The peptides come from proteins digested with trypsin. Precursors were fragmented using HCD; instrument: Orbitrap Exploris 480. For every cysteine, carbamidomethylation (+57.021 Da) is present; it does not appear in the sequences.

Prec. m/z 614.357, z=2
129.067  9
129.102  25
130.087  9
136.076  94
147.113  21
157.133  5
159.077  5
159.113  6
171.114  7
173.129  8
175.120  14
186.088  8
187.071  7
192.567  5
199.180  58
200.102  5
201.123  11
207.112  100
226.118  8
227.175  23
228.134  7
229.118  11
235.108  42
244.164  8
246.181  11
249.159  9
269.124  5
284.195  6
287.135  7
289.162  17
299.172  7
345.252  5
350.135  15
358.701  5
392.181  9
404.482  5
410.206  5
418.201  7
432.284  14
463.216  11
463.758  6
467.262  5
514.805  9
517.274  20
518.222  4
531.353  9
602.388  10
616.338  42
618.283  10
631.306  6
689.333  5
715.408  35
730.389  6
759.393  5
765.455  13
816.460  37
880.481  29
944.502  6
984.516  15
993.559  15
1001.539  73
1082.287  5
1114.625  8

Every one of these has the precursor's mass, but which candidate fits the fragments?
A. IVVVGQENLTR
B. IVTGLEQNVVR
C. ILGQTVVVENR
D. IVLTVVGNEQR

C.

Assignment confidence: 99%
Labelled peaks: 175.120 = y1; 289.162 = y2; 418.201 = y3; 517.274 = y4; 616.338 = y5; 715.408 = y6; 816.460 = y7; 944.502 = y8; 1001.539 = y9; 1114.625 = y10; 227.175 = b2; 284.195 = b3; 463.758 = y8-H2O 2+; 984.516 = y9-NH3; 199.180 = a2; 269.124 = GQT-H2O internal; 287.135 = GQT internal; 299.172 = LGQ internal
Likely interfering peptide: AYLDYAVSVVK (2+, m/z 614.33): 147.113 = y1; 235.108 = b2; 246.181 = y2; 345.252 = y3; 432.284 = y4; 463.216 = b4; 531.353 = y5; 602.388 = y6; 765.455 = y7; 880.481 = y8; 993.559 = y9